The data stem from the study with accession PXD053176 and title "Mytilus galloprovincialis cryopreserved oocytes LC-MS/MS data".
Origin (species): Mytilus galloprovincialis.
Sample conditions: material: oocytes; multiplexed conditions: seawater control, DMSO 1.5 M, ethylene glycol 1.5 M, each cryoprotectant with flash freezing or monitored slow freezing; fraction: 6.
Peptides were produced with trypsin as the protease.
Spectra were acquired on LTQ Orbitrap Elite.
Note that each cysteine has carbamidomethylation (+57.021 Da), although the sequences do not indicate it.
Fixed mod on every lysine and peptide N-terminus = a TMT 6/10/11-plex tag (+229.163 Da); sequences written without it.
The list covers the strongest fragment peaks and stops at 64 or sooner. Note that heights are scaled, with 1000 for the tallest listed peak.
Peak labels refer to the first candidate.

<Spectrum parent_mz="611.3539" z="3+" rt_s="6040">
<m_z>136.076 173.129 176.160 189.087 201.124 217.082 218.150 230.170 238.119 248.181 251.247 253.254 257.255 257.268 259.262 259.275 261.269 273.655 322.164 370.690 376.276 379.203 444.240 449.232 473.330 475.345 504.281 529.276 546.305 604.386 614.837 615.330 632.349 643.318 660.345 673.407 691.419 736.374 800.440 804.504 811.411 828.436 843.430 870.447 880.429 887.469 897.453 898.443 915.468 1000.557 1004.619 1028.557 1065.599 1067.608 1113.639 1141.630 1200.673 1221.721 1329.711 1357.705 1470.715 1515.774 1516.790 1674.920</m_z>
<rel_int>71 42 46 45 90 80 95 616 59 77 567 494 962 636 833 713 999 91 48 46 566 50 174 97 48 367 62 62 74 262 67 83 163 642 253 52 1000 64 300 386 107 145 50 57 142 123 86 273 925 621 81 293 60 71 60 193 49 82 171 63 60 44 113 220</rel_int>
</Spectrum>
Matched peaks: 376.276 y1, 475.345 y2, 604.386 y3, 691.419 y4, 804.504 y5, 1004.619 y7, 546.305 b2, 273.655 b2^2+, 660.345 b3, 379.203 b4^2+, 828.436 b5, 915.468 b6, 1028.557 b7, 1141.630 b8, 614.837 b9^2+, 1357.705 b10, 673.407 y4-18, 529.276 b2-17, 643.318 b3-17, 322.164 b3-17^2+, 370.690 b4-17^2+, 811.411 b5-17, 897.453 b6-18, 898.443 b6-17, 449.232 b6-18^2+, 632.349 a3, 800.440 a5, 887.469 a6, 1000.557 a7, 1113.639 a8, 1329.711 a10, 173.129 internal SI-28, 189.087 internal SE-28, 201.124 internal SI, 217.082 internal SE, 230.170 tag ion
Shortlist:
1) CRNPASIISEVK [secure]
Modifications: only the fixed ones
Formula: C73[13C]8H140N20[15N]2O23S
Theoretical neutral mass: 1831.0391 Da
Mass error: +0.4 ppm
Explained intensity: 55%
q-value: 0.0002
From protein: VWFD domain-containing protein (MGAL_10B075027, A0A8B6DL53)
Residues: 1206-1217
Precursor neutral mass: 1831.040 Da
Order taken from the database: C1-R2